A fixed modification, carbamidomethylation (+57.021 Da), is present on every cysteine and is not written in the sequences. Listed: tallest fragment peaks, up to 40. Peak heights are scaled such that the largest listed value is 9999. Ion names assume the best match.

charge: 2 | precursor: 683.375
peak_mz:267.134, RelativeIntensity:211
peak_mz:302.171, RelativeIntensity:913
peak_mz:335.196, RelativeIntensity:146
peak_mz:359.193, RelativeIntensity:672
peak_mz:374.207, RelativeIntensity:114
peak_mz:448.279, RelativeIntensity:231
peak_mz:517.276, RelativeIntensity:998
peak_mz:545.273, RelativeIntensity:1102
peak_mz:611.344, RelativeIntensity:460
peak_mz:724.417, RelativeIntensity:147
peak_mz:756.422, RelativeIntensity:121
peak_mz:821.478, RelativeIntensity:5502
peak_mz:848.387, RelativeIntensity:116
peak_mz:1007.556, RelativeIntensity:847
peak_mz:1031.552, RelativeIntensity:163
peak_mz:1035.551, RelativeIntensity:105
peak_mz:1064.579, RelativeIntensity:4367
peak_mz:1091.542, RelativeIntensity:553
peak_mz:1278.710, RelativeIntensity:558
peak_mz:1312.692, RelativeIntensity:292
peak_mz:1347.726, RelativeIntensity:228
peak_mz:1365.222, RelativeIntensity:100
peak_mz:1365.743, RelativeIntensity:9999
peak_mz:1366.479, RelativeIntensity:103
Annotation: 335.196 (y3) | 448.279 (y4) | 611.344 (y5) | 724.417 (y6) | 821.478 (y7) | 1007.556 (y8) | 1064.579 (y9) | 1278.710 (y10) | 302.171 (b2) | 359.193 (b3) | 545.273 (b4) | 1031.552 (b8) | 517.276 (a4) | 1365.743 (p) | 374.207 (internal PLY)
Shortlist:
- SK(+86.04)GWPLYLSTK | strong
Chemical formula: C65H100N14O18
Theoretical neutral mass: 1364.7340 Da
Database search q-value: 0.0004
Source protein: Isocitrate dehydrogenase [NADP] cytoplasmic (Idh1, O88844)
Protein positions: 202-212
Observed mass: 1364.735 Da
Peptide ends: one end was not made by the enzyme

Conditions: The sample originates from Mus musculus. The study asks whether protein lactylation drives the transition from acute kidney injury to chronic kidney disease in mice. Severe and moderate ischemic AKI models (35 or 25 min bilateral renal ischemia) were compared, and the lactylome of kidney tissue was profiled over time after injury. The sample: material: kidney. For digestion, trypsin was used. Analysis was carried out on timsTOF Pro. Peaks come from MaxQuant's processed lists, in which most multiply charged fragments are given as 1+.